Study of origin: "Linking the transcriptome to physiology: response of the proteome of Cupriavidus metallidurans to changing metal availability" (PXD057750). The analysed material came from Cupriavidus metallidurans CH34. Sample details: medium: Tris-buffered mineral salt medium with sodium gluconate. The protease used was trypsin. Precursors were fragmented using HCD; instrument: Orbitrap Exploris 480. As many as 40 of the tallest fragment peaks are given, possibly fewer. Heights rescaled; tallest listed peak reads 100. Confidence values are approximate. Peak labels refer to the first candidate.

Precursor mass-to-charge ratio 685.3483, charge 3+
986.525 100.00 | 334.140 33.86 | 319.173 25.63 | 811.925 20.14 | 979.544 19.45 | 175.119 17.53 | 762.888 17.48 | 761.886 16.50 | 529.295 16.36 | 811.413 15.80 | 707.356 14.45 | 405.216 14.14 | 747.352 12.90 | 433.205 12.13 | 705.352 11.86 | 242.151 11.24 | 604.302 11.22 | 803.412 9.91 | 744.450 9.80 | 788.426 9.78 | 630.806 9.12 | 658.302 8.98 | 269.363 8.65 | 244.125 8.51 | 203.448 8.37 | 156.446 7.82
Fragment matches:
  175.119 y(1) +R
  319.173 y(3) +GS
  604.302 y(6) +GLD
  788.426 y(8) +LA
  986.525 y(10) +PT
  705.352 y(14)++
  761.886 y(15)++ +L
  811.413 y(16)++ +V
  334.140 b(3) +ADF
  433.205 b(4) +V
  405.216 a(4)
  242.151 internal-LAG
Top candidate: ADFVVLDGNHPTLAGLDGSR
Certainty: 90%
Chemical formula: C89H140N26O30
Theoretical neutral mass: 2053.0229 Da
Precursor mass error: +0.1 ppm
Intensity explained: 62%
Backbone bonds with an ion: 9 of 19
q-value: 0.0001
Protein: Formiminoglutamate deiminase (hutF, Q1LJF2)
Neutral mass: 2053.023 Da